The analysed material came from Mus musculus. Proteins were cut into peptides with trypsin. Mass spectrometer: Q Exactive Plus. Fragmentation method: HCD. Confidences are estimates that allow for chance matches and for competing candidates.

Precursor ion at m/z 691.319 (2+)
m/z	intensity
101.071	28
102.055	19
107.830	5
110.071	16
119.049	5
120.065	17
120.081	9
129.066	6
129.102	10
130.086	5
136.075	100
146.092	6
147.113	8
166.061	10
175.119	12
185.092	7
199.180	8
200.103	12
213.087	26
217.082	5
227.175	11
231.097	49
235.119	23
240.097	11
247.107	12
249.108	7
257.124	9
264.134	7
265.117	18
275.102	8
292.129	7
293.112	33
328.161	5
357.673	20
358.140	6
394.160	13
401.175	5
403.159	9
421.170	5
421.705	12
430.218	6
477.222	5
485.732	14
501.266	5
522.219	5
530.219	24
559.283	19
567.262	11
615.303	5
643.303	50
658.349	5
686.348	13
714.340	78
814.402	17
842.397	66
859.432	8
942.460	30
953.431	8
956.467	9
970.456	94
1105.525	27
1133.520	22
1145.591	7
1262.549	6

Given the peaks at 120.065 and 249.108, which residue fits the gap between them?
The residue matching the gap of 129.043 is glutamate (E), residue mass 129.043.

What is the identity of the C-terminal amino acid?
T = threonine.

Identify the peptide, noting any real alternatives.
DREELAQQYET
Match confidence: confident, 99%

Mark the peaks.
101.07 imm Q, 102.06 y1-H2O+, 120.07 y1+, 136.08 imm Y, 200.10 int AQ, 231.10 y2-H2O+, 249.11 y2+, 257.12 int QQ, 264.13 int QY-CO, 265.12 int YE-CO, 275.10 int YE-H2O, 292.13 int QY, 293.11 int YE, 328.16 int AQQ, 357.67 b6++, 394.16 y3-H2O+, 401.18 b3+, 403.16 int QYE-H2O, 421.17 int QYE, 421.71 b7++, 477.22 b8-NH3++, 485.73 b8++, 522.22 y4-H2O+, 530.22 b4+, 567.26 b9++, 643.30 b5+, 686.35 a6+, 714.34 b6+, 814.40 a7+, 842.40 b7+, 942.46 a8+, 953.43 b8-NH3+, 970.46 b8+, 1105.53 a9+, 1133.52 b9+